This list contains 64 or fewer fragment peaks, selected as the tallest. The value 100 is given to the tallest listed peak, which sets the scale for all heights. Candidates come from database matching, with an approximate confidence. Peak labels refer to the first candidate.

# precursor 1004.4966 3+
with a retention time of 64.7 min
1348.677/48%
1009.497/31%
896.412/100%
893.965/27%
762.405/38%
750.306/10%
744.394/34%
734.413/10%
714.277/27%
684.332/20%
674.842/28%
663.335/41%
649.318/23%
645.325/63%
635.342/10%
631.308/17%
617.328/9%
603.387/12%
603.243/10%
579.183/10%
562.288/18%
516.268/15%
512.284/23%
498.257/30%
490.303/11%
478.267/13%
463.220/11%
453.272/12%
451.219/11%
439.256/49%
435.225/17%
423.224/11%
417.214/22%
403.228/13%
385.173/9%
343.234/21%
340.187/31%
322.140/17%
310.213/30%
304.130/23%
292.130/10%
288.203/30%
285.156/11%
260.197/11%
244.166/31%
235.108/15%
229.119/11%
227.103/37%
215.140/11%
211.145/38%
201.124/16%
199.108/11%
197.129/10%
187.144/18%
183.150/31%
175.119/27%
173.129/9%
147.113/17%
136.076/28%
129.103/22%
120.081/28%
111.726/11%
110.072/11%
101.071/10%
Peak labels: {"147.113": "y1+", "260.197": "y2+", "512.284": "y4+", "684.332": "y6+", "896.412": "y8+", "1009.497": "y9+", "1348.677": "y12+", "674.842": "y12++", "893.965": "y16++", "235.108": "b2+", "322.140": "b3+", "435.225": "b4+", "714.277": "b6+", "129.103": "y1-H2O+", "304.130": "b3-H2O+", "417.214": "b4-H2O+", "285.156": "internal NGI", "310.213": "internal IVP", "340.187": "internal PEI", "439.256": "internal PIVE", "453.272": "internal PEIL", "101.071": "immonium Q", "110.072": "immonium H", "136.076": "immonium Y"}
Peptide: YASIC[+47.9847]QQNGIVPIVEPEILPDGDHDLK, low
Observed mass: 3010.468 Da

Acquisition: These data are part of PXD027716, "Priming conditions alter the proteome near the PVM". The sample comes from Mus musculus. Experimental condition: strain: T. gondii ME49 expressing GFP and luciferase; material: bone marrow-derived dendritic cells; treatment: Toxoplasma gondii infection; time: 2 h post-infection. The protease used was trypsin. Instrument and fragmentation method: Q Exactive HF, HCD.